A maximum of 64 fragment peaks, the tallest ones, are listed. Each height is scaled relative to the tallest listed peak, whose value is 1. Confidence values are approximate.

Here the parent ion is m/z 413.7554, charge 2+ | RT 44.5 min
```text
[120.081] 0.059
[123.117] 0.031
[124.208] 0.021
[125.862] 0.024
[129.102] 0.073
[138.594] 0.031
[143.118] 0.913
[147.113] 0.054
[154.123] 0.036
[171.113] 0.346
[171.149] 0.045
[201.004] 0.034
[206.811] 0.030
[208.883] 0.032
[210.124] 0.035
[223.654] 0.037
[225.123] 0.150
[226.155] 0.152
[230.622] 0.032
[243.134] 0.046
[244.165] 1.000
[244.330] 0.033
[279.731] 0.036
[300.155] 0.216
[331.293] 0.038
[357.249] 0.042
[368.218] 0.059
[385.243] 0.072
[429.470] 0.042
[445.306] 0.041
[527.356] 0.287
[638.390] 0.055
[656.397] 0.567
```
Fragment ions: 147.113 y1, 244.165 y2, 357.249 y3, 527.356 y5, 656.397 y6, 171.113 b2, 300.155 b3, 129.102 y1-H2O, 226.155 y2-H2O, 638.390 y6-H2O, 143.118 a2, 225.123 int(EL-H2O), 243.134 int(EL)
Putative IDs:
- AVELGLPK | 0.99
Elemental formula: C38H67N9O11 | Monoisotopic mass: 825.4960 Da | Precursor error: +0.3 ppm | Protein: 4-hydroxy-3-methylbut-2-en-1-yl diphosphate synthase (flavodoxin) (ispG, A0A2K8UFX0) | Location: 198-205 | Residues the ladder does not order: A1-V2, L4-G5

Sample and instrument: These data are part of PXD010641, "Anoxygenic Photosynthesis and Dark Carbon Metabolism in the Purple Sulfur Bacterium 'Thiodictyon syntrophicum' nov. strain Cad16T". Sample species: Candidatus Thiodictyon syntrophicum str. Cad16. Purple sulfur bacterium str. Cad16T cultures were incubated in dialysis bags in the Lake Cadagno chemocline for three months. Samples were taken during day (light) and night (dark) to compare the proteome by label-free quantitative proteomics. The sample: strain: Cad16T; genome: GCA_002813775.1; material: cells from in situ dialysis bag culture; medium: autotrophic Pfennig's medium II; setting: Lake Cadagno chemocline, in situ. The peptides result from digestion with trypsin. The peptide ions were fragmented by HCD; the mass spectrometer was Q Exactive.